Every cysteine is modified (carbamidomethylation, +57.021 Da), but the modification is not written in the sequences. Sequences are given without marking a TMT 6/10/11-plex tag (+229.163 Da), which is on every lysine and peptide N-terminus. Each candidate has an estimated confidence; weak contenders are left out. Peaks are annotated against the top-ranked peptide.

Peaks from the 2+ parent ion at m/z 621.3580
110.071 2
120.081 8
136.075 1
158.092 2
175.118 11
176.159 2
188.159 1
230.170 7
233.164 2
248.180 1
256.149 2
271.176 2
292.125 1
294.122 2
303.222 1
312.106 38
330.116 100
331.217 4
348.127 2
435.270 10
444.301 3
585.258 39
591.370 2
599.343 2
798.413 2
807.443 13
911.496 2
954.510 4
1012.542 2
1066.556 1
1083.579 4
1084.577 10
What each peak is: {"120.081": "imm F", "158.092": "y1-NH3", "175.118": "y1", "230.170": "intact tag", "271.176": "y2-NH3", "303.222": "a1", "331.217": "b1", "435.270": "y3", "444.301": "b2", "591.370": "b3", "798.413": "y6", "807.443": "b5", "911.496": "y7", "954.510": "b6"}
Best candidate: TIFTDFIR, very strong, 99%
Chemical formula: C56[13C]4H93N12[15N]O15
Error: -0.3 ppm
Bonds covered: 6 of 7
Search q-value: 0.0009
Organism: Nematostella vectensis

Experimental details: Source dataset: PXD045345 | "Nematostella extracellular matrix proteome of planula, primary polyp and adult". The specimen is from Nematostella vectensis. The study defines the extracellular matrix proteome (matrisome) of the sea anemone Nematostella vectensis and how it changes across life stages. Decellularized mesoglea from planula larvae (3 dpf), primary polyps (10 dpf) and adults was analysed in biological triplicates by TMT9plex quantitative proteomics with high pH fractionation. Sample conditions: material: decellularized mesoglea (extracellular matrix). Digestion protease: trypsin. Mass spectrometer used: Q Exactive.